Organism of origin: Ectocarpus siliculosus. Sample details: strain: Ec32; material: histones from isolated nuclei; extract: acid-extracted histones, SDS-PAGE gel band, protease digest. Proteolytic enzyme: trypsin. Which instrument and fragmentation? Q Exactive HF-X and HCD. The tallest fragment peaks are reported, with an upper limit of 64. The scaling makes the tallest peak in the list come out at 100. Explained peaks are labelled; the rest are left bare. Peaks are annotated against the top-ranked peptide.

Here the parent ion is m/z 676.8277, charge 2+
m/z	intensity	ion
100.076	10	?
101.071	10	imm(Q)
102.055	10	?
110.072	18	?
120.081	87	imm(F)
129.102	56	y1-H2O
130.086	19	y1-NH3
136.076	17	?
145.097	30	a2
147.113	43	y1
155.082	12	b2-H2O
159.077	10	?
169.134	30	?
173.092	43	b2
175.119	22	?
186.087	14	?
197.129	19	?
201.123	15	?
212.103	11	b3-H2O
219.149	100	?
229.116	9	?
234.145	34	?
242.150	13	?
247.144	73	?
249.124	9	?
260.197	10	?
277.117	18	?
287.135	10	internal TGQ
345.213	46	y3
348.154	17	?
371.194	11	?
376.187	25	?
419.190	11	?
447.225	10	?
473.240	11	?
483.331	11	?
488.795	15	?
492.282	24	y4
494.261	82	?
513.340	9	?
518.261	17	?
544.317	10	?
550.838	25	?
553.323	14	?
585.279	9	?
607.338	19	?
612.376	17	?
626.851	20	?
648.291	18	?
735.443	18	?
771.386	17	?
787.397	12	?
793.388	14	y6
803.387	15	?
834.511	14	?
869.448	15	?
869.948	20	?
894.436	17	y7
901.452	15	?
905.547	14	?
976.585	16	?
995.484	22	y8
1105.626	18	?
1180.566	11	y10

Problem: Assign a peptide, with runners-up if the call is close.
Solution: ATGQTTWDFPTK (prob. 99%)
Probable second peptide in the scan: VFEAAVKIPYSK, 2+, precursor 676.38. Ions: y2 at 234.145, b2 at 247.144, b3 at 376.187, b4 at 447.225, y4 at 494.261, b5 at 518.261, y6 at 735.443, y7 at 834.511, y8 at 905.547, y9 at 976.585, y10 at 1105.626